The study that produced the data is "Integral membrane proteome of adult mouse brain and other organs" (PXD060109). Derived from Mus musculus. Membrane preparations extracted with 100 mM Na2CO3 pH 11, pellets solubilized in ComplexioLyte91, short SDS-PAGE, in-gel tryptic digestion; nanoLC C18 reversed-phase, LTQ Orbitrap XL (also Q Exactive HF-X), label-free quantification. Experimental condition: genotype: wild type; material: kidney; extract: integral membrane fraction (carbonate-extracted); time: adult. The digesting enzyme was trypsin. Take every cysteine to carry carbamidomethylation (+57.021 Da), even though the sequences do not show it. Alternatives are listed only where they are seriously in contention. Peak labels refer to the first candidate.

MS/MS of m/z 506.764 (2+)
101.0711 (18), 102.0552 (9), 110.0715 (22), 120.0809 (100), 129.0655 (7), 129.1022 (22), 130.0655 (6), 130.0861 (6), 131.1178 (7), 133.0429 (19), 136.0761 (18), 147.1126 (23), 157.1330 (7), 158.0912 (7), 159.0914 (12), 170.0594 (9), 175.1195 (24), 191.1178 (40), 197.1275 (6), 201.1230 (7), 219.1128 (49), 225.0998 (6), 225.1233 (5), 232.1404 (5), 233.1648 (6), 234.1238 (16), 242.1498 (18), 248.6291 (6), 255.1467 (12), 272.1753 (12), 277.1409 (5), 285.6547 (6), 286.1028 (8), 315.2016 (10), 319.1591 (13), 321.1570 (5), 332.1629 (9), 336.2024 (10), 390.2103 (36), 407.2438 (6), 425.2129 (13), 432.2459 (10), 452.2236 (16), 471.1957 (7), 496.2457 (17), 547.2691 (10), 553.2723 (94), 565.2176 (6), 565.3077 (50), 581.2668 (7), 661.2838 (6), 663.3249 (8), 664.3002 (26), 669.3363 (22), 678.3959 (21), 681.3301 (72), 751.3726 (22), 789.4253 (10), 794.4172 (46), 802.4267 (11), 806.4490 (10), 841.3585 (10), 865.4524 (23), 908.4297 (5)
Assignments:
175.1195 y1
232.1404 y2
390.2103 y4
553.2723 y5
277.1409 y5 2+
681.3301 y6
794.4172 y7
865.4524 y8
219.1128 b2
158.0912 y1-NH3
664.3002 y6-NH3
332.1629 y6-H2O 2+
191.1178 a2
242.1498 internal IQ
101.0711 Imm-Q
120.0809 Imm-F
136.0761 Imm-Y
Candidate: FAIQYGTGR [almost certain]
Mods: none; Formula: C46H69N13O13; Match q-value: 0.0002; Protein match: Napsin-A (Napsa, O09043); Position in protein: 132-140; Measured neutral mass: 1011.513 Da; Stretches of unproven order: G6-T7
Likely also present: HSSLAGCQIINYR (3+), giving b2 225.0998, b4 425.2129, y3 452.2236, y4 565.3077, y5 678.3959, y6 806.4490, b8 841.3585